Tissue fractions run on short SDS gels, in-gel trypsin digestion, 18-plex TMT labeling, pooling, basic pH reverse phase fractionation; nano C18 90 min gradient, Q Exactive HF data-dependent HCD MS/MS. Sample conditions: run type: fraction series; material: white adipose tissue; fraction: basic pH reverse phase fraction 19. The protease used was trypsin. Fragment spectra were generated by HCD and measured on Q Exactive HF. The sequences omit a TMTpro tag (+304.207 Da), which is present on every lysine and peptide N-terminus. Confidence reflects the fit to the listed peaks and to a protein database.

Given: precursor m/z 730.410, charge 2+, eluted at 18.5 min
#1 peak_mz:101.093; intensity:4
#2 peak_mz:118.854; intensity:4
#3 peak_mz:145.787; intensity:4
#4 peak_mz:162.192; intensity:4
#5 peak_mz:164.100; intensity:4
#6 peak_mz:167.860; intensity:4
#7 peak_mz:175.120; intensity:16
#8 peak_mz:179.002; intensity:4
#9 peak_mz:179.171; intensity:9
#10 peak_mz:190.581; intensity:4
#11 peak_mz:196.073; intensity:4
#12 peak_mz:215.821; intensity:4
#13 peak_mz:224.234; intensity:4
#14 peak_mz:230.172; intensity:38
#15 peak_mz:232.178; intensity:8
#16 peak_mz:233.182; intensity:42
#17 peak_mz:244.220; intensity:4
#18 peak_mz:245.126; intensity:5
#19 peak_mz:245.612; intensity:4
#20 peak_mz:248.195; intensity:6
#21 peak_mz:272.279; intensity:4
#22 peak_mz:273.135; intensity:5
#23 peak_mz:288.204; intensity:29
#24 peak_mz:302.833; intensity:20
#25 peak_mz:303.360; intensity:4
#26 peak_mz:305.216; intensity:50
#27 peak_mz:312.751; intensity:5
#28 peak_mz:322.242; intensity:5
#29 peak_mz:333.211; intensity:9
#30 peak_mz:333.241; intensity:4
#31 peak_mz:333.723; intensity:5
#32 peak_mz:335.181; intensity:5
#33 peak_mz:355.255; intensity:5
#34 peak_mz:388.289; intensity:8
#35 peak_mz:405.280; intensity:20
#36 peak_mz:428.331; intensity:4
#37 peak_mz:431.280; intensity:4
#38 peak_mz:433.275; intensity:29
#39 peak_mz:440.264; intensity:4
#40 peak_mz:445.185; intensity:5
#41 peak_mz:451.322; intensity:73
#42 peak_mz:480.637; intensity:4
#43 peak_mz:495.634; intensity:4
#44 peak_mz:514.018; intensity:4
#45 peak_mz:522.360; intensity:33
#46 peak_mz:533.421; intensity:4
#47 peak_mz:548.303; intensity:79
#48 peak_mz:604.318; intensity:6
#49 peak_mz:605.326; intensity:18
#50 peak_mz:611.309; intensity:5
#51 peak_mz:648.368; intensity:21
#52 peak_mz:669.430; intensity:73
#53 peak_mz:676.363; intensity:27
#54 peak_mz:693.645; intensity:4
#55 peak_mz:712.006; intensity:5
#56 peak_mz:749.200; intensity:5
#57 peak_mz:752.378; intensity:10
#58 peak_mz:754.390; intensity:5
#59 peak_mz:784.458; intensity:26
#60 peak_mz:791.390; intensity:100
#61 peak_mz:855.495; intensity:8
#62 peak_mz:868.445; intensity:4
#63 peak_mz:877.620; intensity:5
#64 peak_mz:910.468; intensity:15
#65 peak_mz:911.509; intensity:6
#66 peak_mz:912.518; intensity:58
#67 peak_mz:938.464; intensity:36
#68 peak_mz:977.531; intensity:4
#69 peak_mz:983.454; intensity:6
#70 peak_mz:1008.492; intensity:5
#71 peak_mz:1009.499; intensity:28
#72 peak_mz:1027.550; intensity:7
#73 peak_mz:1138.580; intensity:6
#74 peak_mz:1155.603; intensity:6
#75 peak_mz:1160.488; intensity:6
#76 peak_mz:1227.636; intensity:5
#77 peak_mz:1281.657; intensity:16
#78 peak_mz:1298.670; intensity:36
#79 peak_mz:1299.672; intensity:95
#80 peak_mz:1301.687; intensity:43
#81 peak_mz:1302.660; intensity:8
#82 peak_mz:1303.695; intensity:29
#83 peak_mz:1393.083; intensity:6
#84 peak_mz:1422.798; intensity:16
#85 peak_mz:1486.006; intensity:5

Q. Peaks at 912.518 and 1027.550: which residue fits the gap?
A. The interval measures 115.032 and matches aspartate (D), residue mass 115.027.

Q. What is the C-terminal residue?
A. Lysine, written K.

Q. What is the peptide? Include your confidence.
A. QDGADFAK, probability 99%

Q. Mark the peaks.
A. [(791.390, "b5"), (548.303, "b2"), (451.322, "y1"), (669.430, "y3"), (912.518, "y6"), (305.216, "cleaved tag"), (938.464, "b6"), (522.360, "y2"), (433.275, "b1"), (1009.499, "b7"), (676.363, "b4"), (784.458, "y4"), (648.368, "a4"), (405.280, "a1"), (605.326, "b3"), (910.468, "a6"), (855.495, "y5"), (1027.550, "y7")]

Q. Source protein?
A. Fructose-bisphosphate aldolase (Aldoart2, A6ZI47), residues 140 to 147.